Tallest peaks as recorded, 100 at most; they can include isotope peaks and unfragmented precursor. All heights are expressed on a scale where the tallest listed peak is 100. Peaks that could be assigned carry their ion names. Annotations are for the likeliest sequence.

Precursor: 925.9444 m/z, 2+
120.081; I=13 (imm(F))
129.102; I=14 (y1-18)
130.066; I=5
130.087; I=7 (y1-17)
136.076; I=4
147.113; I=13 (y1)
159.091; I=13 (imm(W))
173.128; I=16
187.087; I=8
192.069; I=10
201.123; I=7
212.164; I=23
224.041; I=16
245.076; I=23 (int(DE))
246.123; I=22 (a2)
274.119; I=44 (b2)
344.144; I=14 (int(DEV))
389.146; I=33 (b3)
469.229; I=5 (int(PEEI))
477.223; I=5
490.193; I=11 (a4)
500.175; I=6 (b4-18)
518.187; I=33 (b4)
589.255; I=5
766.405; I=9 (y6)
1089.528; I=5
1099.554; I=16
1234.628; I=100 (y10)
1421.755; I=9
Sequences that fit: {"SWDEVPEEIKQTFDK": "90%"}
Mods: none | Molecular formula: C83H123N19O29 | Calculated monoisotopic mass: 1849.8734 Da | Matched intensity: 74% | Cleavages seen: 6 of 14 | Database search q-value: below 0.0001 | Measured neutral mass: 1849.874 Da | Order taken from the database: S1-W2, P6-I9, K10-D14

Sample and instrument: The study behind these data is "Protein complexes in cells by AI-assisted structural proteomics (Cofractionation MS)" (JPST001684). The sample was taken from Bacillus subtilis subsp. subtilis str. 168. The sample: strain: 168. The protease used was trypsin. Mass spectrometer used: Q Exactive.